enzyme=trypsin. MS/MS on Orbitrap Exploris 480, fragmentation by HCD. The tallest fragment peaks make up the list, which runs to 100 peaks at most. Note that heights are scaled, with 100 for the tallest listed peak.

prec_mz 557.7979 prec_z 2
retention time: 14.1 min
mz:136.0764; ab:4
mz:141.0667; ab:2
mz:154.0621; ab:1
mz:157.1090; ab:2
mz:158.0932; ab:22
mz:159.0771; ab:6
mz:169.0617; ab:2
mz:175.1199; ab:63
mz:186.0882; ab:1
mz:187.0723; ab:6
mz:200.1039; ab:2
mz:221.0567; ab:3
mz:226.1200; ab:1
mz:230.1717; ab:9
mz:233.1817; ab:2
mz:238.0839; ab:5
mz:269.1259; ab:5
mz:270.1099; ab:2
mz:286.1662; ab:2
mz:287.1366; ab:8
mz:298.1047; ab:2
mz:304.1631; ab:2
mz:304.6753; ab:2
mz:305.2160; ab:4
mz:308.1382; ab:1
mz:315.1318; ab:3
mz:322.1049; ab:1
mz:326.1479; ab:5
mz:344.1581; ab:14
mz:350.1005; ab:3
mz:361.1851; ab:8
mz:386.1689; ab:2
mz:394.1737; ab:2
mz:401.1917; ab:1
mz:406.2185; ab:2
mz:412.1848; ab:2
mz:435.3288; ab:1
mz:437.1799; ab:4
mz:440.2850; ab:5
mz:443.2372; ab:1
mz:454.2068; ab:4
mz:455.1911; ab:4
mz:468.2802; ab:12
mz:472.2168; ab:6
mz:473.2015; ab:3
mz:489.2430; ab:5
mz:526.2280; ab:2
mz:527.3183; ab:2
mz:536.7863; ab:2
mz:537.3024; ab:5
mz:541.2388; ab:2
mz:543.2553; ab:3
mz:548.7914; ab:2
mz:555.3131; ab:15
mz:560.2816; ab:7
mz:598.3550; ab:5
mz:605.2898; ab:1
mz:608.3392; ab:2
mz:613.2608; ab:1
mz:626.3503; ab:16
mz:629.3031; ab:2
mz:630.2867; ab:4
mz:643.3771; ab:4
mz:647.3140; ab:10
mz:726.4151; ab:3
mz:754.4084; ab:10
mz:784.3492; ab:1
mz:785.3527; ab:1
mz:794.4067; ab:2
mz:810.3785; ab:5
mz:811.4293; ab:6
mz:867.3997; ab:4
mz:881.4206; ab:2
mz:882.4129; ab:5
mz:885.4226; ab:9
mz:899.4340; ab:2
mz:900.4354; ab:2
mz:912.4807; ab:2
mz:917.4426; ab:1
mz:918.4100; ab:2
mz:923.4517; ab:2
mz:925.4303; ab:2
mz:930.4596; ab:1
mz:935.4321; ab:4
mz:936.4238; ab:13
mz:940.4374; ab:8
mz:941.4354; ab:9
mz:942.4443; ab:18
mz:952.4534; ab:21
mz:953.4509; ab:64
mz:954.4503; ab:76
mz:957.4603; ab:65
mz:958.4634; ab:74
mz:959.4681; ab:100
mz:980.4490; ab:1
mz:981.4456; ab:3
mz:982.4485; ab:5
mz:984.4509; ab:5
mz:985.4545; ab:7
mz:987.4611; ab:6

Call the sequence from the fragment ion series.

A precursor at m/z 557.7979 with charge 2+ means a neutral mass of 1113.581 Da.

y series, read from the C-terminus, beginning at water plus a proton (19.018):
y1 175.1199: +156.1021 = R
y2 304.1631: +129.0432 = E
y3 361.1851: +57.0220 = G
y4 489.2430: +128.0579 = Q
y5 560.2816: +71.0386 = A
y6 647.3140: +87.0324 = S
Last y ion to MH+: 467.27 = Y with the terminal +304.21

b-ion ladder, read starting at the N-terminus, from a single proton (1.007):
b1 468.2802: +467.2729 = Y with the terminal +304.21
b2 555.3131: +87.0329 = S
b3 626.3503: +71.0372 = A
b4 754.4084: +128.0581 = Q
b5 811.4293: +57.0209 = G
Last b ion to MH+ minus water: 285.15 = maybe E + R, or V + W; order not shown

[TMTpro]-YSAQGER matches; calculated mass 1113.574 Da.

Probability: 99%
Fragment matches: immonium Y = 136.0764 | y1-H2O = 157.1090 | y1-NH3 = 158.0932 | y1 = 175.1199 | y2-NH3 = 287.1366 | y2 = 304.1631 | cleaved tag = 305.2160 | internal-QGE = 315.1318 | y3-NH3 = 344.1581 | y3 = 361.1851 | internal-AQGE = 386.1689 | a1 = 440.2850 | b1 = 468.2802 | y4-NH3 = 472.2168 | y4 = 489.2430 | a2 = 527.3183 | b2-H2O = 537.3024 | y5-NH3 = 543.2553 | precursor-H2O^2 = 548.7914 | b2 = 555.3131 | y5 = 560.2816 | a3 = 598.3550 | b3-H2O = 608.3392 | b3 = 626.3503 | y6-H2O = 629.3031 | y6-NH3 = 630.2867 | y6 = 647.3140 | a4 = 726.4151 | b4 = 754.4084 | b5-NH3 = 794.4067 | b5 = 811.4293 | b6-NH3 = 923.4517